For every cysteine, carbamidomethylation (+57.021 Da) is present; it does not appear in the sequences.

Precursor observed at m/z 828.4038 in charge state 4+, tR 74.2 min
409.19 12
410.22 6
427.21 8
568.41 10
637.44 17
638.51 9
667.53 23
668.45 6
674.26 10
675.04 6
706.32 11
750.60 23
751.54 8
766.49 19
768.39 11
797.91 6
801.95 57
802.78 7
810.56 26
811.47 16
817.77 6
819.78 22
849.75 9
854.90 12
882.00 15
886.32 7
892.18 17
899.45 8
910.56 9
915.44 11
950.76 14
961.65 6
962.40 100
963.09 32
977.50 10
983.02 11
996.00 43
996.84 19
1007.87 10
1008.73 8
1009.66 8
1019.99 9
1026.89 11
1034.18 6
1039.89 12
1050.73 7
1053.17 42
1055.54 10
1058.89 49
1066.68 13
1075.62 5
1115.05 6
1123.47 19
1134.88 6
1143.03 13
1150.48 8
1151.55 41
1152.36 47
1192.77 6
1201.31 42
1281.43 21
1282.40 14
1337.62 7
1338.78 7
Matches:
1. HGMTPIICVGETDEER[Label:13C(6)15N(4)]ESGK[Label:13C(6)15N(2)]ANDVVGEQVK[Label:13C(6)15N(2)] 0.99
Formula: C117[13C]18H222N32[15N]8O51S2
Theoretical neutral mass: 3309.5816 Da
Share of listed intensity explained: 58%
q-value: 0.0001
Species: Staphylococcus aureus
Observed mass: 3309.586 Da
Residues the ladder does not order: H1-G2, P5-I6, G10-E11, T12-D13, E14-E17, G19-D23, G26-Q28
Annotation: b4-H2O = 409.19, b4 = 427.21, y5 = 568.41, b6 = 637.44, b6 iso1 = 638.51, y6 = 667.53, y6 iso1 = 668.45, y13²⁺ = 674.26, y19³⁺ or b13²⁺ = 706.32, b7 = 750.60, b7 iso1 = 751.54, y7 = 766.49, y21³⁺ = 768.39, b8 = 910.56, b25³⁺ = 915.44, y17²⁺ = 950.76, y26³⁺ = 962.40, b17²⁺ = 983.02, y27³⁺ = 996.00, b28³⁺ = 1019.99, b18²⁺ = 1026.89, y28³⁺ = 1039.89, b29³⁺ = 1053.17, y19²⁺ = 1058.89, y10 or b10 = 1066.68, y20²⁺ or b20²⁺ = 1123.47, y21²⁺ = 1151.55, y22²⁺ = 1201.31, y23²⁺ = 1281.43, y24²⁺ = 1337.62

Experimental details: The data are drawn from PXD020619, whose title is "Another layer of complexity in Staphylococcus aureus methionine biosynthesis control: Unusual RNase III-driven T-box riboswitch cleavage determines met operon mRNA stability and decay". The sample material stems from Staphylococcus aureus subsp. aureus str. Newman. Protease for the digest: trypsin. Ions fragmented via CID. Expect fragment mass errors of up to 0.5 m/z.